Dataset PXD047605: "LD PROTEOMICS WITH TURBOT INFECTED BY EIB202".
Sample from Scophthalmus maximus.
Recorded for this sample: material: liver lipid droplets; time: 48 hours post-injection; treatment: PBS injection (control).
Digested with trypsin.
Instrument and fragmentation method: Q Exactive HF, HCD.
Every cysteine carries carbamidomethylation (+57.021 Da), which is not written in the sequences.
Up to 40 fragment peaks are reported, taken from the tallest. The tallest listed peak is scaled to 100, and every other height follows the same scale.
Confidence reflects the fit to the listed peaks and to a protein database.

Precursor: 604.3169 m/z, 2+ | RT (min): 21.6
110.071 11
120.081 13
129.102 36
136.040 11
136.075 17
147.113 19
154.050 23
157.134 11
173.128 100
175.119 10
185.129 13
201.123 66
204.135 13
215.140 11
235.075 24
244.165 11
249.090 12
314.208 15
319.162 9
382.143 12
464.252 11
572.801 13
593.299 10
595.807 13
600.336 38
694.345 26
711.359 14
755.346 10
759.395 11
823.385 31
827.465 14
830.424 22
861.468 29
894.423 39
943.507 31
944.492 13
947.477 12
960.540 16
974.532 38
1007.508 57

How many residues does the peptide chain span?
The peptide has 11 residues.

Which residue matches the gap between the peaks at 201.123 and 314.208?
Gap of 113.085 observed, consistent with residue mass 113.084 for leucine or isoleucine (L/I).

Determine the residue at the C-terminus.
Lysine (K).

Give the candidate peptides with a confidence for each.
1. TVLAETEGM[+15.9949]LK (prob. 0.99)

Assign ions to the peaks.
129.102 → y1-18
147.113 → y1
157.134 → int. LA-28
173.128 → a2
185.129 → int. LA
201.123 → b2
314.208 → b3
464.252 → y4
593.299 → y5
595.807 → parent-17^2
694.345 → y6
823.385 → y7
830.424 → y8-64
894.423 → y8
943.507 → y9-64
1007.508 → y9

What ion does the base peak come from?
m/z 173.128 = a2; the first 2 residues (TV), charge 1+, minus CO.

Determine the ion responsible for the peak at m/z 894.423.
The peak at m/z 894.423 is y8: the last 8 residues (AETEGMLK), charge 1+.

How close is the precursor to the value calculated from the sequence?
Since the calculated m/z is 604.3156, the error works out to +2.2 ppm.

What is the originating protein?
Putative ribosome-binding protein 1-like (SMAX5B_016845, A0A2U9CDR0), residues 889 to 899 (shared; other genes: 2).